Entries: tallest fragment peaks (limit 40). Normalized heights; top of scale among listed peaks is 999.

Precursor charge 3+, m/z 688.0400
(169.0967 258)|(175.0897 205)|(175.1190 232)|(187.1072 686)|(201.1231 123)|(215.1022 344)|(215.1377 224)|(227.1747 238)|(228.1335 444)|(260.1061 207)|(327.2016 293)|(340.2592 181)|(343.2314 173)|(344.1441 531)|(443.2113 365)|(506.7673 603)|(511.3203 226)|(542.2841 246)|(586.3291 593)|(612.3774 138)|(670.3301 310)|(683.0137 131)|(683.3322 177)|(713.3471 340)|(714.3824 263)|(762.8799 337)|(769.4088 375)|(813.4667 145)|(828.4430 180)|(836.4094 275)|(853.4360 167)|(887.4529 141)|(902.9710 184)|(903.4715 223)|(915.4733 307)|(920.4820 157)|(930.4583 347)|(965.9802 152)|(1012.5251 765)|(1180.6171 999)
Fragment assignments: 343.2314 [y3 +PVK] | 511.3203 [y5 +PA] | 612.3774 [y6 +T] | 828.4430 [y8 +SE] | 915.4733 [y9 +S] | 1012.5251 [y10 +P] | 506.7673 [y10^2] | 1180.6171 [y12 +PA] | 215.1022 [b2 +DV] | 344.1441 [b3 +E] | 443.2113 [b4 +V] | 542.2841 [b5 +V] | 670.3301 [b6 +Q] | 769.4088 [b7 +V] | 187.1072 [a2] | 169.0967 [int(PA)] | 228.1335 [int(VQ)] | 327.2016 [int(VVQ)]
Plausible peptides:
1. DVEVVQVLPAPSSETPAPVK - 99%
Formula: C92H152N22O31
Mass error: -0.6 ppm
Explained intensity: 59%
Measured neutral mass: 2061.098 Da
Stretches of unproven order: D1-V2, P9-A10, S13-E14, P16-A17, P18-K20

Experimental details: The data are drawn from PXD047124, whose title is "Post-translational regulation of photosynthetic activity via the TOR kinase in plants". The origin of the sample is Nicotiana benthamiana. Sample conditions: material: leaf. The proteins were cleaved with trypsin. The measurements used Q Exactive as the mass spectrometer and HCD for fragmentation.